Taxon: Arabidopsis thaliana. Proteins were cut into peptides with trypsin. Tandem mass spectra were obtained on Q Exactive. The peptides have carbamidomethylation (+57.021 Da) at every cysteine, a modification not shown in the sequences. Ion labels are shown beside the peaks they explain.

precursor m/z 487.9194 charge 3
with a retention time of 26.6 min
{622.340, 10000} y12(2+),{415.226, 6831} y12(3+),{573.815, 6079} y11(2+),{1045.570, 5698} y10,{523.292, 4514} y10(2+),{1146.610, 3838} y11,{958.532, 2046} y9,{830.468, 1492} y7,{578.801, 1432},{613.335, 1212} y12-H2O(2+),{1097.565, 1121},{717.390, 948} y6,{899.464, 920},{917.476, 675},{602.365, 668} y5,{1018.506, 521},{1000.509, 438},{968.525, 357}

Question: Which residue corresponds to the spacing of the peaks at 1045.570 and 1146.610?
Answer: Gap 101.040: threonine (T), residue mass 101.048.

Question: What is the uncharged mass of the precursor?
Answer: Using (m/z − 1.00728) × 3, the mass is 1460.736 Da.

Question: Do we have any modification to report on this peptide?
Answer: The answer is no.

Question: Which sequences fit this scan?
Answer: SMPTSGALDRVAEK [0.99]